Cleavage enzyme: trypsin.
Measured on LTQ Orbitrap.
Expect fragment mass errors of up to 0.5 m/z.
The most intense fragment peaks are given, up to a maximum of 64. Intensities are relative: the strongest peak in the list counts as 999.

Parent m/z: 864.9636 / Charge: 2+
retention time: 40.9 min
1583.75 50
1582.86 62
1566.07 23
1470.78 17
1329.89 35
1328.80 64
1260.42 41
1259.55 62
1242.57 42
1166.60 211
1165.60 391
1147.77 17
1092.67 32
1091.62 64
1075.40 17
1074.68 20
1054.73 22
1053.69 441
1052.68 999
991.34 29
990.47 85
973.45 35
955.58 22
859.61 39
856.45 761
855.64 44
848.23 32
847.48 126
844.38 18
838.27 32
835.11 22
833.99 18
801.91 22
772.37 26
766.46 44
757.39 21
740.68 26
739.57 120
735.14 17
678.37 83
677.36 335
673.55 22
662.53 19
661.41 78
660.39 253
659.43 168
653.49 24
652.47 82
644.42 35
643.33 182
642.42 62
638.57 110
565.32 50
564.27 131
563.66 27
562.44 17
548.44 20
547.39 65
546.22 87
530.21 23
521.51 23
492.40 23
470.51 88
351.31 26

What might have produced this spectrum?
* ANNTYLPSETPAPLLK | 99%

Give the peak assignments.
- 470.51: y4
- 638.57: y6
- 739.57: y7
- 955.58: y9
- 1052.68: y10
- 1165.60: y11
- 1328.80: y12
- 772.37: y14^2
- 564.27: b5
- 677.36: b6
- 990.47: b9
- 1091.62: b10
- 1259.55: b12
- 1582.86: b15
- 1147.77: y11-H2O
- 546.22: b5-H2O
- 659.43: b6-H2O
- 660.39: b6-NH3
- 757.39: b7-NH3
- 973.45: b9-NH3
- 1242.57: b12-NH3
- 565.32: b5 M+1
- 661.41: b6-NH3 M+1
- 678.37: b6 M+1
- 740.68: y7 M+1
- 991.34: b9 M+1
- 1053.69: y10 M+1
- 1092.67: b10 M+1
- 1166.60: y11 M+1
- 1260.42: b12 M+1
- 1329.89: y12 M+1
- 1583.75: b15 M+1

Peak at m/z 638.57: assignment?
Identity of m/z 638.57: y6 - the last 6 residues (PAPLLK), charge 1+.

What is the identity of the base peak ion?
The identity of the m/z 1052.68 peak is y10: the last 10 residues (PSETPAPLLK), charge 1+.

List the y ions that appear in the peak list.
y4, y6, y7, y9, y10, y11, y12 and y14.